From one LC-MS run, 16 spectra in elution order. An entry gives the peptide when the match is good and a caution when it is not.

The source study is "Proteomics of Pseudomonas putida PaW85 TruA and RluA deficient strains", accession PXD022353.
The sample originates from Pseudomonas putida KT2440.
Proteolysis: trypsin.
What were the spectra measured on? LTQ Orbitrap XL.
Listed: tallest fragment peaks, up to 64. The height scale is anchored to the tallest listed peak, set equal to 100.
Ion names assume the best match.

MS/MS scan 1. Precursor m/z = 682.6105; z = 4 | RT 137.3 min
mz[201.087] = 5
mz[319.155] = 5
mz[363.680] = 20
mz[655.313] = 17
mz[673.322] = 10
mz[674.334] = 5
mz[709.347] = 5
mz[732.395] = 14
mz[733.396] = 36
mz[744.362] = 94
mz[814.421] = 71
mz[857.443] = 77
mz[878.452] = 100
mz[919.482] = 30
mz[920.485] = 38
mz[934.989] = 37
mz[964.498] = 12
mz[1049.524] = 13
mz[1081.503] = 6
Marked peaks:
| m/z | ion |
|---|---|
| 363.68 | b8-H2O^2 |
| 655.31 | b7-H2O |
| 673.32 | b7 |
| 709.35 | y12^2 |
| 744.36 | b8 |
| 814.42 | y14^2 |
| 857.44 | b9 |
| 878.45 | y16^2 |
| 934.99 | y17^2 |
| 1081.50 | y9 |
Suggested sequence: RAAGETSALLGAPIAHKDLFC[+57.0215]TNGVR picked at isotope +2 0.90
Mods: carbamidomethylation on C21; Chemical formula: C117H193N37O36S; Explained intensity: 73%; Order not shown by the fragments: R1-S7, G11-A12, P13-I14, A15-K17, D18-R26

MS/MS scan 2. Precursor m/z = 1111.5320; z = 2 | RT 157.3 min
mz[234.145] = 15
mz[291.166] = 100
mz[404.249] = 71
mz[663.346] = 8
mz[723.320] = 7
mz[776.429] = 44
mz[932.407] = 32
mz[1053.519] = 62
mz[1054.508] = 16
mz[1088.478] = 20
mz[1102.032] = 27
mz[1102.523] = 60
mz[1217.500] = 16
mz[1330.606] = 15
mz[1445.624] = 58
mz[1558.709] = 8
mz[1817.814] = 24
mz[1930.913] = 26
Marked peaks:
| m/z | ion |
|---|---|
| 234.15 | y2 |
| 291.17 | y3 |
| 404.25 | y4 |
| 663.35 | y6 |
| 723.32 | b13^2 |
| 776.43 | y7 |
| 1053.52 | y19^2 |
| 1088.48 | b10 |
| 1102.03 | prec-H2O^2 |
| 1102.52 | prec-NH3^2 |
| 1330.61 | b12 |
| 1445.62 | b13 |
| 1558.71 | b14 |
| 1817.81 | b16 |
| 1930.91 | b17 |
Suggested sequence: DMSANREQGVEIDLC[+57.0215]VIGSK picked at isotope +1 0.95
Mods: carbamidomethylation on C15; Chemical formula: C90H153N27O34S2; Explained intensity: 89%; Order not shown by the fragments: M2-V10, E11-I12, C15-V16, S19-K20

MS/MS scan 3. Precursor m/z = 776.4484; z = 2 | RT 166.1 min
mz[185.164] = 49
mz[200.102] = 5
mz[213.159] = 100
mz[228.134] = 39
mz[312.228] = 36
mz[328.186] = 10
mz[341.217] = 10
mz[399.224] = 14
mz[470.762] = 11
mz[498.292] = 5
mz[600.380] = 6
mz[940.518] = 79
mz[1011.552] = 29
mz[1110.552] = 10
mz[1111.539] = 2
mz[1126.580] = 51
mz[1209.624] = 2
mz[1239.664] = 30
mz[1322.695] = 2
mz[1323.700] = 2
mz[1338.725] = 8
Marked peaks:
| m/z | ion |
|---|---|
| 185.16 | a2 |
| 213.16 | b2 |
| 312.23 | b3 |
| 328.19 | int. VID |
| 399.22 | int. VIDA |
| 470.76 | y8^2 |
| 600.38 | y5 |
| 940.52 | y8 |
| 1011.55 | y9 |
| 1126.58 | y10 |
| 1239.66 | y11 |
| 1338.73 | y12 |
Suggested sequence: VLVIDAPQDLQIAR picked at isotope +1 0.90
Mods: none; Chemical formula: C69H119N19O21; Explained intensity: 85%; Order not shown by the fragments: V1-L2, P7-D9, L10-R14

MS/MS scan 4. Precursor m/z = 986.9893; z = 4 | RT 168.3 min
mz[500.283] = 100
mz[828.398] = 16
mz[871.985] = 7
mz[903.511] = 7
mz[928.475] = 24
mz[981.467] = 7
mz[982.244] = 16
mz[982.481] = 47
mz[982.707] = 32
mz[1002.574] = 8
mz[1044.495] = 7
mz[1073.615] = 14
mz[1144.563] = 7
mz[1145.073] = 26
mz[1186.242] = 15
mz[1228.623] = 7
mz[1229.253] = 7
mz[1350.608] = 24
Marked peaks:
| m/z | ion |
|---|---|
| 828.40 | b14^2 |
| 903.51 | y7 |
| 928.48 | y15^2 |
| 982.24 | prec-NH3^4 |
| 1002.57 | y8 |
| 1044.50 | b18^2 |
| 1073.62 | y9 |
| 1144.56 | y19^2 |
| 1145.07 | y19^2 13C |
| 1228.62 | y31^3 |
Suggested sequence: MKQTQYVAREPDAHGFIDYPQQEHAVWNTLITR picked at isotope +2 0.60; alternatively none of these 0.40

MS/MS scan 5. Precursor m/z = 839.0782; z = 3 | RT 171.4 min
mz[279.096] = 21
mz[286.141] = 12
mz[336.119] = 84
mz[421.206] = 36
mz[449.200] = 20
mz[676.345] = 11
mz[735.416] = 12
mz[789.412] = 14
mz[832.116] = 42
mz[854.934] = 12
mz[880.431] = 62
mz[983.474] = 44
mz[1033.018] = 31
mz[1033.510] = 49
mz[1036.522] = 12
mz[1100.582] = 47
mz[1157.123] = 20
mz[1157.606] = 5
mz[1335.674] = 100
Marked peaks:
| m/z | ion |
|---|---|
| 279.10 | b2 |
| 286.14 | int. DGL |
| 336.12 | b3 |
| 421.21 | a4 |
| 449.20 | b4 |
| 676.35 | y6 |
| 789.41 | y16^2 |
| 854.93 | y17^2 |
| 880.43 | y8 |
| 983.47 | y19^2 |
| 1033.02 | y20^2 |
| 1036.52 | y10 |
| 1335.67 | y13 |
Suggested sequence: YDGLVEQMGGKPTTGVGFAMGIER picked at isotope +2 0.90
Mods: none; Chemical formula: C109H173N29O35S2; Explained intensity: 72%; Order not shown by the fragments: Y1-D2, E6-Q7, G9-K11, P12-T14, G15-V16, G17-F18, A19-R24

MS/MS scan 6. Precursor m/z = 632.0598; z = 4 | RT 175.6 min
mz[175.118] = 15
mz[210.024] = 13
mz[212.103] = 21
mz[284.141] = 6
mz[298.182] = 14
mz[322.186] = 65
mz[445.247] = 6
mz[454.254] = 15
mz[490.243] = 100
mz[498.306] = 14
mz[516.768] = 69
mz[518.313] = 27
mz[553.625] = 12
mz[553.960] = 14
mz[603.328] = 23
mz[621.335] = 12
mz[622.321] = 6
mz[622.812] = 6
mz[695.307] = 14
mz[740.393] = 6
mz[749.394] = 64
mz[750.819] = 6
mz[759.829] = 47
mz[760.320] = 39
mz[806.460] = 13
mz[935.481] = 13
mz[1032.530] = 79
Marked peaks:
| m/z | ion |
|---|---|
| 175.12 | y1 |
| 298.18 | b5^2 |
| 445.25 | b8-H2O^2 |
| 454.25 | b8^2 |
| 490.24 | y4 |
| 498.31 | b4 |
| 603.33 | y5 |
| 695.31 | y11^2 |
| 740.39 | y6 |
| 750.82 | y12-H2O^2 |
| 759.83 | y12^2 |
| 806.46 | b7 |
Suggested sequence: LDRLPPNTVEDEFEEHLPSMR picked at isotope +1 0.99
Mods: none; Chemical formula: C109H170N30O37S; Explained intensity: 38%; Order not shown by the fragments: L1-L4, P6-N7, D11-E15, P18-M20

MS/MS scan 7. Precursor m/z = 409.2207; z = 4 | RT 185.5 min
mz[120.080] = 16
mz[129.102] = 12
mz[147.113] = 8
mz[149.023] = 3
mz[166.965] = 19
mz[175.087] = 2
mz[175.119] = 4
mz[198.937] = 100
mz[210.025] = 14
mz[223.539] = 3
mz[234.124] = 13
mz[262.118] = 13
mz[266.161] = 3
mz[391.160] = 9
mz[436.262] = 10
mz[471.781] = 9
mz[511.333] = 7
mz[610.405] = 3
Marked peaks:
| m/z | ion |
|---|---|
| 120.08 | imm F |
| 129.10 | y1-H2O |
| 147.11 | y1 |
| 234.12 | a2 |
| 262.12 | b2 |
| 391.16 | b3 |
| 436.26 | y7^2 |
| 471.78 | y8^2 |
| 511.33 | y4 |
| 610.41 | y5 |
Suggested sequence: NFEADLANFVHKVK picked at isotope +2 0.99
Mods: none; Chemical formula: C75H114N20O21; Explained intensity: 40%; Order not shown by the fragments: N1-F2, A4-L6, N8-F9, H11-V13

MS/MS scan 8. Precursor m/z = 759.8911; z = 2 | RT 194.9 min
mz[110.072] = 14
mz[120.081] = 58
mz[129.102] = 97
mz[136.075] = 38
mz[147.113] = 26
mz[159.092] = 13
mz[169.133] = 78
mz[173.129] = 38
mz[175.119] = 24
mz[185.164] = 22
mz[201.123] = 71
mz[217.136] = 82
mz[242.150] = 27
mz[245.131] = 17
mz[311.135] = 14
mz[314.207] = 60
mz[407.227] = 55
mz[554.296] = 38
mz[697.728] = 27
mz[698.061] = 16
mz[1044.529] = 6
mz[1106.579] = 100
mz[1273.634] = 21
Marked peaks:
| m/z | ion |
|---|---|
| 120.08 | imm F |
| 129.10 | y1-H2O |
| 136.08 | imm Y |
| 147.11 | y1 |
| 217.14 | a2 |
| 245.13 | b2 |
| 407.23 | y3 |
| 554.30 | y4 |
| 1044.53 | y8 |
| 1273.63 | y11 |
Suggested sequence: LMSAADYVIFPYK picked at isotope +1 0.90
Mods: none; Chemical formula: C73H108N14O19S; Explained intensity: 46%; Order not shown by the fragments: L1-M2, S3-A5, D6-I9, P11-Y12

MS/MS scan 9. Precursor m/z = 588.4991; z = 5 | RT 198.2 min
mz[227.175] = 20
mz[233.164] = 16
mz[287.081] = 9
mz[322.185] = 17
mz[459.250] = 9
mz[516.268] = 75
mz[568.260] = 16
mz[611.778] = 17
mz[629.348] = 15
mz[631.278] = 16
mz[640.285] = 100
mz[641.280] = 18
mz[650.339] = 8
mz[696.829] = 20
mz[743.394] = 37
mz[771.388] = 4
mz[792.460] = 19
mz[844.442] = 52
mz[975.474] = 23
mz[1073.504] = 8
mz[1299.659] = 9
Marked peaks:
| m/z | ion |
|---|---|
| 227.18 | b2 |
| 322.19 | y2 |
| 459.25 | y3 |
| 516.27 | y4 |
| 568.26 | y9^2 |
| 611.78 | y10^2 |
| 629.35 | y5 |
| 631.28 | y11-H2O^2 |
| 640.29 | y11^2 |
| 650.34 | b12^2 |
| 696.83 | y12^2 |
| 743.39 | y6 |
| 844.44 | y7 |
| 975.47 | y8 |
| 1299.66 | b12 |
Suggested sequence: LLSSVQGEKIDEVFIGSC[+57.0215]MTNIGHFR picked at isotope +1 0.99
Mods: carbamidomethylation on C18; Chemical formula: C128H205N35O40S2; Explained intensity: 85%; Order not shown by the fragments: S3-E12, V13-F14, F25-R26

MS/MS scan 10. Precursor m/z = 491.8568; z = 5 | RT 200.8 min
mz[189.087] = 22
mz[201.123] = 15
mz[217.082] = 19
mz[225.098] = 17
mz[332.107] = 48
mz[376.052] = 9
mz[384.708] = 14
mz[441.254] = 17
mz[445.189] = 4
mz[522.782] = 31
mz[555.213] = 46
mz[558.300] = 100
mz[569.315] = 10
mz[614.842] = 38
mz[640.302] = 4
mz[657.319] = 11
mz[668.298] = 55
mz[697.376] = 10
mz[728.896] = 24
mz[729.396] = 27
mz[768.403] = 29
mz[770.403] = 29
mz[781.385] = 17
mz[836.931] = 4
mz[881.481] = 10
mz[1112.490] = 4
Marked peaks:
| m/z | ion |
|---|---|
| 189.09 | int. SE-CO |
| 201.12 | int. IS |
| 217.08 | int. SE |
| 225.10 | b2 |
| 332.11 | int. SED |
| 384.71 | y6^2 |
| 441.25 | y7^2 |
| 445.19 | int. ISED |
| 522.78 | y8^2 |
| 555.21 | b5 |
| 558.30 | y9^2 |
| 569.32 | y4 |
| 614.84 | y10^2 |
| 640.30 | a6 |
| 668.30 | b6 |
| 697.38 | y5 |
| 728.90 | y12^2 |
| 729.40 | y12^2 13C |
| 768.40 | y6 |
| 781.39 | b7 |
| 836.93 | y14^2 |
| 881.48 | y7 |
| 1112.49 | b10 |
Suggested sequence: SHQSDLISEDILAYLAQHERK picked at isotope +2 0.99
Mods: none; Chemical formula: C106H169N31O36; Explained intensity: 92%; Order not shown by the fragments: S1-H2, Q3-D5, S8-E9, H18-K21

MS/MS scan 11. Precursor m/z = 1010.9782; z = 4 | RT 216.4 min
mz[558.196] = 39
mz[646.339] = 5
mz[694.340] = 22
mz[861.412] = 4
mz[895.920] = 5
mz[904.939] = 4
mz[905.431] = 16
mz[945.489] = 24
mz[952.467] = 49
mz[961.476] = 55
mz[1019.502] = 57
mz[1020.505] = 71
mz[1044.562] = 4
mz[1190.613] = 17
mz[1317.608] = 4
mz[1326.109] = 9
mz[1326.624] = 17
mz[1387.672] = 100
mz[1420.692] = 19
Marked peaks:
| m/z | ion |
|---|---|
| 558.20 | int. PGC[+57.0215]QD |
| 646.34 | y6 |
| 694.34 | y13^2 |
| 861.41 | b14^2 |
| 895.92 | b15-H2O^2 |
| 904.94 | b15^2 |
| 945.49 | y9 |
| 952.47 | b16-H2O^2 |
| 961.48 | b16^2 |
| 1044.56 | y10 |
| 1317.61 | b23-NH3^2 |
| 1326.11 | b23^2 |
| 1387.67 | y13 |
Suggested sequence: FVRDELLGYEAHYQSLPGC[+57.0215]QDATPDMVDAILEEGAK picked at isotope +3 0.60; alternatively none of these 0.40

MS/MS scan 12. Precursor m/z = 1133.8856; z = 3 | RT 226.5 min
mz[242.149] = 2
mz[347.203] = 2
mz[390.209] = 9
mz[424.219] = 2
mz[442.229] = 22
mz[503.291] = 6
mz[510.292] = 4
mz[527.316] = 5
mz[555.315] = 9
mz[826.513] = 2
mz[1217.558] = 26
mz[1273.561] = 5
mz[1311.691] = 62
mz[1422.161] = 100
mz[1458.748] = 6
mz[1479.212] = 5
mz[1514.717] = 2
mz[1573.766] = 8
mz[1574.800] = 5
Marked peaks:
| m/z | ion |
|---|---|
| 242.15 | b3 |
| 347.20 | y3 |
| 424.22 | b5-H2O |
| 442.23 | b5 |
| 527.32 | a6 |
| 555.32 | b6 |
| 1217.56 | y21^2 |
| 1422.16 | y25^2 |
Suggested sequence: GALEALPALQPSEIDLVNGLRLDC[+57.0215]DC[+57.0215]DDATR picked at isotope +2 0.60; alternatively none of these 0.40

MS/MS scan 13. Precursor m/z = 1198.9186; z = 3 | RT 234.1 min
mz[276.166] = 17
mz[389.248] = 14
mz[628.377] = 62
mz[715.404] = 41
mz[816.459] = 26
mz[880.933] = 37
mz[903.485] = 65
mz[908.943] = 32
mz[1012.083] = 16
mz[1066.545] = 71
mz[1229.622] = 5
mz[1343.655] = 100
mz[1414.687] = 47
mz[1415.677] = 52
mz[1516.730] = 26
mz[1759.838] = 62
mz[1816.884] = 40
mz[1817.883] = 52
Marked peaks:
| m/z | ion |
|---|---|
| 276.17 | y2 |
| 389.25 | y3 |
| 628.38 | y6 |
| 715.40 | y7 |
| 816.46 | y8 |
| 903.49 | y9 |
| 908.94 | y18^2 |
| 1066.55 | y10 |
| 1229.62 | y11 |
| 1343.66 | y13 |
| 1414.69 | y14 |
| 1759.84 | y17 |
| 1816.88 | y18 |
| 1817.88 | y18 13C |
Suggested sequence: VC[+57.0215]EGFANQGVIDLTTGIGPFTAGGYYSTSPAAITR picked at isotope +3 0.65; alternatively VC[+57.0215]EGFAN[+0.9840]QGVIDLTTGIGPFTAGGYYSTSPAAITR picked at isotope +2 0.15; alternatively VC[+57.0215]EGFANQGVIDLTTGLGPFTAGGYYSTSPAAITR picked at isotope +3 0.05; alternatively none of these 0.15

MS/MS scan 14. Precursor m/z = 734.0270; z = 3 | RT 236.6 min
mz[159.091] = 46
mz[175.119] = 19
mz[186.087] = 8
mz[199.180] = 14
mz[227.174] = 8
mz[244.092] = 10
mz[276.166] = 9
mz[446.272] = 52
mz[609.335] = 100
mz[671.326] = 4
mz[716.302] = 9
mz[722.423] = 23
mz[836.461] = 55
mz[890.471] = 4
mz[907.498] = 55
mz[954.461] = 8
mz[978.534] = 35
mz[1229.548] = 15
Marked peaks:
| m/z | ion |
|---|---|
| 159.09 | imm W |
| 175.12 | y1 |
| 186.09 | int. AN |
| 244.09 | int. AGD |
| 276.17 | y2 |
| 446.27 | y4 |
| 609.34 | y5 |
| 716.30 | b7 |
| 722.42 | y6 |
| 836.46 | y7 |
| 890.47 | y8-NH3 |
| 907.50 | y8 |
| 978.53 | y9 |
Suggested sequence: GEWNSAAIAGDM[+15.9949]AANLYGLTR picked at isotope +3 0.90
Mods: oxidation on M12; Chemical formula: C94H145N27O32S; Explained intensity: 90%; Order not shown by the fragments: G1-A7, I8-M12, G18-L19

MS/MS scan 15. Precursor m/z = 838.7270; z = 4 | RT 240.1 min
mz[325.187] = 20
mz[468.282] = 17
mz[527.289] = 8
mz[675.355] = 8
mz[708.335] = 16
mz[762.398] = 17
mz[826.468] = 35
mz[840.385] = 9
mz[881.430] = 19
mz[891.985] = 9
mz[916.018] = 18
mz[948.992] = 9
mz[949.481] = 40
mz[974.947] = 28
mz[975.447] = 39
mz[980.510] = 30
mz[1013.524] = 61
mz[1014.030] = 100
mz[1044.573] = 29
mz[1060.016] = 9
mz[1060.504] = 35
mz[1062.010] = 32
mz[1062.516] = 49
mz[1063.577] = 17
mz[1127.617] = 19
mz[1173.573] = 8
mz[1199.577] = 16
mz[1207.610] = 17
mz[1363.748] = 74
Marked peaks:
| m/z | ion |
|---|---|
| 325.19 | int. PVQ |
| 468.28 | int. PEKL |
| 527.29 | b6 |
| 826.47 | b9 |
| 916.02 | y16^2 |
| 1044.57 | y19^2 |
| 1363.75 | y12 |
Suggested sequence: VAAGDIVSLPVQLSVAPEKLPSTTNEITFILK picked at isotope +1 0.60; alternatively none of these 0.40

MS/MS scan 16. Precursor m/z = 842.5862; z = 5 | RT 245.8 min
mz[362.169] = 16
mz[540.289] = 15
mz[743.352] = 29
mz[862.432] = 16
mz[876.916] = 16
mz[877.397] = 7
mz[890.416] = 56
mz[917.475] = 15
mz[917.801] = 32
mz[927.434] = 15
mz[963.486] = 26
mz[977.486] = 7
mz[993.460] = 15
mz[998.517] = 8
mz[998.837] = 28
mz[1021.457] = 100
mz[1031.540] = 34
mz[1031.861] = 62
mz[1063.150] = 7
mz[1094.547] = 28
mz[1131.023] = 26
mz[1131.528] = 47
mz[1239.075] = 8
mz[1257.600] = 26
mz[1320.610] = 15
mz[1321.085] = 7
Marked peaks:
| m/z | ion |
|---|---|
| 362.17 | int. PYT |
| 540.29 | y4 |
| 743.35 | b7 |
| 890.42 | b8 |
| 993.46 | a9 |
| 1021.46 | b9 |
| 1131.02 | y18^2 |
| 1131.53 | y18^2 13C |
Suggested sequence: GRMPVSDFMPYTWYNTPNIHFC[+57.0215]TFADFEELVHER picked at isotope +2 0.50; alternatively none of these 0.50